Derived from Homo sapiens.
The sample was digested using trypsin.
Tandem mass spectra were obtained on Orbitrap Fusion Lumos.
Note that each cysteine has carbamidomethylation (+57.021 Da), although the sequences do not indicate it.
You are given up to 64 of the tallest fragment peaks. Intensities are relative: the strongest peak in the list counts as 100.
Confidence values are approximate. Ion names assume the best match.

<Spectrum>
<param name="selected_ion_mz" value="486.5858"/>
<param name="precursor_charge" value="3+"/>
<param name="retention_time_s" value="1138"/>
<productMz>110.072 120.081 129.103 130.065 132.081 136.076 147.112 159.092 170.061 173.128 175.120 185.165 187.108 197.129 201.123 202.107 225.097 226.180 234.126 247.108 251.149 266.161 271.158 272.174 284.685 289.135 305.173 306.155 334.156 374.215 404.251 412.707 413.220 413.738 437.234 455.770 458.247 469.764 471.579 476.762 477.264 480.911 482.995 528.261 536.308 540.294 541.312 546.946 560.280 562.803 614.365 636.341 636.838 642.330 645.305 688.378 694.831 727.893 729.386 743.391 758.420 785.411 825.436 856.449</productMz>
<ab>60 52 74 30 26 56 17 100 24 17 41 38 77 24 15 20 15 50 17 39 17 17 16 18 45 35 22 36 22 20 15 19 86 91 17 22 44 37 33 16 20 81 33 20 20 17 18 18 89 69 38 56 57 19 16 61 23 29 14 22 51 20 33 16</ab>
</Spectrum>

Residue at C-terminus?
Arginine, R.

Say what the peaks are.
y1 (175.120), y3 (374.215), y5 (560.280), y6 (688.378), y7 (825.436), y7(2+) (413.220), y8(2+) (469.764), y9(2+) (562.803), y10(2+) (636.341), b2 (334.156), precursor-NH3(3+) (480.911), WLH internal (437.234), immonium H (110.072), immonium F (120.081), immonium W (159.092), y10(2+)+i (636.838)

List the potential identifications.
* WFWLHKGEAQR | 0.99

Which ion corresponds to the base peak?
The peak at m/z 159.092 belongs to immonium W, i.e. the immonium ion of tryptophan.

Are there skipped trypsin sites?
Missed cleavage count: 1; located after K6.

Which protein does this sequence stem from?
Cytochrome c oxidase subunit 5B, mitochondrial (COX5B, P10606), residues 102 to 112.